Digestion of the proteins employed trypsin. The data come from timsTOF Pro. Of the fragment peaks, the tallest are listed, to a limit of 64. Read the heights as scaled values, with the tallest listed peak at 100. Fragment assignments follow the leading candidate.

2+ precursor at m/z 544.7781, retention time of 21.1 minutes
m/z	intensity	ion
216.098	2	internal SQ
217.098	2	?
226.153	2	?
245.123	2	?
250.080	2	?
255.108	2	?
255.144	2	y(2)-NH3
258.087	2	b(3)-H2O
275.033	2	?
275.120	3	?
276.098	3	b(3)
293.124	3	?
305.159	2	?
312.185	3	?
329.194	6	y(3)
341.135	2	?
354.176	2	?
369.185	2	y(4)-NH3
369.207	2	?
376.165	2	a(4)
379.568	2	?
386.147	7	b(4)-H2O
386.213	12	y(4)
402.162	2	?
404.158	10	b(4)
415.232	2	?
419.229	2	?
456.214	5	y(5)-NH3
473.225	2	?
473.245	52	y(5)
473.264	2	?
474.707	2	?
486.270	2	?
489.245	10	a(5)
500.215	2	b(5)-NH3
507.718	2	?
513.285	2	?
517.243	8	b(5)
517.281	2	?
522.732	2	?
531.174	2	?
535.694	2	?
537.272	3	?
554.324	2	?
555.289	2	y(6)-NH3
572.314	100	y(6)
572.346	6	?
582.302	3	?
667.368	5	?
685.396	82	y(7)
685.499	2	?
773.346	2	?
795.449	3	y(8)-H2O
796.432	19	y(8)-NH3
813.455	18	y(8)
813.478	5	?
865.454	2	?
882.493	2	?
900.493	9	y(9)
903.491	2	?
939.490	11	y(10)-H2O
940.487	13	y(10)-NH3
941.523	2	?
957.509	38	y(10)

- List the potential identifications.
  MGSQIVSGGPR, confident